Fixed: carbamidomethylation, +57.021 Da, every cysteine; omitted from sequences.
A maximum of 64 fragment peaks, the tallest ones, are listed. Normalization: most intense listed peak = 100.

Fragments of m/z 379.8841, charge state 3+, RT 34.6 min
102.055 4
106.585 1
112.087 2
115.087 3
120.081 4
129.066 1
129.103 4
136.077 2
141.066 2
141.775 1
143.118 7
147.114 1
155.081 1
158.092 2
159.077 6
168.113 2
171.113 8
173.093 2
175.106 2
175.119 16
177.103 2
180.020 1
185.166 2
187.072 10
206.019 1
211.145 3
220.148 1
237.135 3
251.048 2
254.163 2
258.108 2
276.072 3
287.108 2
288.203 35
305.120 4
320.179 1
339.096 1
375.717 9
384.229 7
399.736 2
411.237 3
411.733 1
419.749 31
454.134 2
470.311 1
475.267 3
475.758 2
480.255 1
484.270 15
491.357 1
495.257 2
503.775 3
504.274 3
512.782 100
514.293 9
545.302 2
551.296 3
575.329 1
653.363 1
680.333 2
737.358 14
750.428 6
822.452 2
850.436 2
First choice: LGEAPRPELR - 0.99
Calculated mass: 1136.6302 Da; Share of listed intensity explained: 75%; Backbone bonds with an ion: 6 of 9; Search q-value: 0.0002
Labelled peaks:
102.055 4 E immonium
106.585 1 unknown
112.087 2 R-NH3 immonium
115.087 3 unknown
120.081 4 unknown
129.066 1 unknown
129.103 4 unknown
136.077 2 unknown
141.066 2 unknown
141.775 1 unknown
143.118 7 a2
147.114 1 unknown
155.081 1 unknown
158.092 2 y1-NH3
159.077 6 int(GE-CO)
168.113 2 unknown
171.113 8 b2
173.093 2 unknown
175.106 2 unknown
175.119 16 y1
177.103 2 unknown
180.020 1 unknown
185.166 2 unknown
187.072 10 int(GE)
206.019 1 unknown
211.145 3 unknown
220.148 1 unknown
237.135 3 unknown
251.048 2 unknown
254.163 2 int(PR)
258.108 2 int(GEA)
276.072 3 unknown
287.108 2 unknown
288.203 35 y2
305.120 4 unknown
320.179 1 unknown
339.096 1 unknown
375.717 9 y6-NH3^2+
384.229 7 y6^2+
399.736 2 unknown
411.237 3 y7-NH3^2+
411.733 1 unknown
419.749 31 y7^2+
454.134 2 unknown
470.311 1 unknown
475.267 3 y8-H2O^2+
475.758 2 y8-NH3^2+
480.255 1 int(PRPE)
484.270 15 y8^2+
491.357 1 unknown
495.257 2 unknown
503.775 3 y9-H2O^2+
504.274 3 y9-H2O^2+ isotope
512.782 100 y9^2+
514.293 9 unknown
545.302 2 unknown
551.296 3 unknown
575.329 1 unknown
653.363 1 unknown
680.333 2 unknown
737.358 14 unknown
750.428 6 y6-NH3
822.452 2 a8
850.436 2 b8

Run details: The sample was prepared from Marchantia polymorpha. The study sets up miniTurbo-based proximity biotin labelling in the liverwort Marchantia polymorpha, using the plasma membrane SNARE proteins MpSYP12A and MpSYP13B as baits. Streptavidin pulldowns are compared with a Myc co-immunoprecipitation approach to identify candidate interactors of each SNARE. Digestion: trypsin. Fragment spectra were generated by HCD and measured on Q Exactive.